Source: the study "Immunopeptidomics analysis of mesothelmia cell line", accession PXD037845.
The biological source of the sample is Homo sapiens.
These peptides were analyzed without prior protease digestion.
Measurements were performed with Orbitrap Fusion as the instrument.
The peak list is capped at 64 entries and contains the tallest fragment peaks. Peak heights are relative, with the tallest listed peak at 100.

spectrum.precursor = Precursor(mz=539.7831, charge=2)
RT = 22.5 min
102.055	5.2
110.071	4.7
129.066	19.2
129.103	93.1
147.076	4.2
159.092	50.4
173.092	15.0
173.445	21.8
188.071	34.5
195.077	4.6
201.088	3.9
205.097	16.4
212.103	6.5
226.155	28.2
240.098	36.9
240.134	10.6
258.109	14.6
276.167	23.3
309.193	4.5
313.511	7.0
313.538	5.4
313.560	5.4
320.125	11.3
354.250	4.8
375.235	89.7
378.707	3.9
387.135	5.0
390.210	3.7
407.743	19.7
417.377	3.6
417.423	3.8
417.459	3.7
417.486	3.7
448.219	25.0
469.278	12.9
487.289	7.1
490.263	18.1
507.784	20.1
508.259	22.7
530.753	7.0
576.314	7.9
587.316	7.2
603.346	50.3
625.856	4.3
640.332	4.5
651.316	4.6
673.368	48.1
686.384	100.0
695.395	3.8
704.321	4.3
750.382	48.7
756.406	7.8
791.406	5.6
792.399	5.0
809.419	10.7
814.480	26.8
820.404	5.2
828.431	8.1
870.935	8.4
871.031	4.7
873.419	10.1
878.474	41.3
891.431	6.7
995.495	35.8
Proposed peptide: AEKM[+15.9949]LDTRV, 99%
Monoisotopic mass: 1077.5488 Da | Intensity explained: 37% | Backbone bonds with an ion: 5 of 8 | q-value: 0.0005 | Source protein: Transport and Golgi organization protein 1 homolog (MIA3, Q5JRA6) | Order not shown by the fragments: A1-E2, T7-V9
Labelled peaks: 102.055 = E immonium; 173.092 = a2; 201.088 = b2; 375.235 = y3; 490.263 = y4; 507.784 = parent-64^2+; 603.346 = y5; 640.332 = b6-64; 686.384 = y6-64; 750.382 = y6; 814.480 = y7-64; 878.474 = y7